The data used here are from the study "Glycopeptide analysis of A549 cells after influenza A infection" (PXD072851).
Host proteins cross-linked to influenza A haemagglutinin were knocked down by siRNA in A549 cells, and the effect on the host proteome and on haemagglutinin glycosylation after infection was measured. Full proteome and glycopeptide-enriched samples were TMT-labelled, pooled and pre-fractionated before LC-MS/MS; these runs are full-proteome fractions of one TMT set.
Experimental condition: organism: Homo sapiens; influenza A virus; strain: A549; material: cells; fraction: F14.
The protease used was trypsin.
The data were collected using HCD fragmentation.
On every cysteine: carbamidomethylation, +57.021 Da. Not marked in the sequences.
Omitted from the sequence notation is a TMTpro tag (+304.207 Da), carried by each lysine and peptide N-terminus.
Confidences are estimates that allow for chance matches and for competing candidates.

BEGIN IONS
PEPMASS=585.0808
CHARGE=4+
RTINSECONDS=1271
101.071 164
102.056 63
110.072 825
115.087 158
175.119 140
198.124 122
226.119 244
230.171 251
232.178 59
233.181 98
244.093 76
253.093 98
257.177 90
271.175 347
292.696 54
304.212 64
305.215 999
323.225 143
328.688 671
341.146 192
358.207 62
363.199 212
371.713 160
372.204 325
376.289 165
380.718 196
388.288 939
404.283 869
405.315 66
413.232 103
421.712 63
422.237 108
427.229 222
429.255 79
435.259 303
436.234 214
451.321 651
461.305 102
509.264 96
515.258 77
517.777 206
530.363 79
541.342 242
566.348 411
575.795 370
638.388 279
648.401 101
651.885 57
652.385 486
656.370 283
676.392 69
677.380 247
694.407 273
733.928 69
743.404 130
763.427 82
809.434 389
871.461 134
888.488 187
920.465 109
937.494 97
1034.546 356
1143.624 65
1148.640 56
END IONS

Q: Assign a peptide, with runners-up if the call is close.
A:
  VHDSQKPQDQDK	very high

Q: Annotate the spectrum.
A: Q immonium 101.071, H immonium 110.072, int(PQ-28) 198.124, int(PQ) 226.119, int(QD) 244.093, int(HD) 253.093, b2(2+) 271.175, cleaved tag 305.215, b3(2+) 328.688, int(PQD) 341.146, b4-18(2+) 363.199, b4(2+) 372.204, a1 376.289, b1 404.283, b5-18(2+) 427.229, b6(3+) 435.259, b5(2+) 436.234, y1 451.321, y6-17(2+) 509.264, y6(2+) 517.777, int(KP) 530.363, b2 541.342, y2 566.348, int(SQK) 648.401, b6(2+) 652.385, b3 656.370, y3-18 676.392, y3-17 677.380, y3 694.407, y7(2+) 733.928, b4 743.404, int(DSQK) 763.427, y4 809.434, b5 871.461, y5-17 920.465, y5 937.494, y6 1034.546

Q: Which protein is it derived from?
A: Cap-specific mRNA (nucleoside-2'-O-)-methyltransferase 1 (CMTR1, Q8N1G2, Homo sapiens), residues 809 to 820.

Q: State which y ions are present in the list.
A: y1, y2, y3, y4, y5, y6 and y7.

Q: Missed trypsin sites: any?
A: Zero missed sites.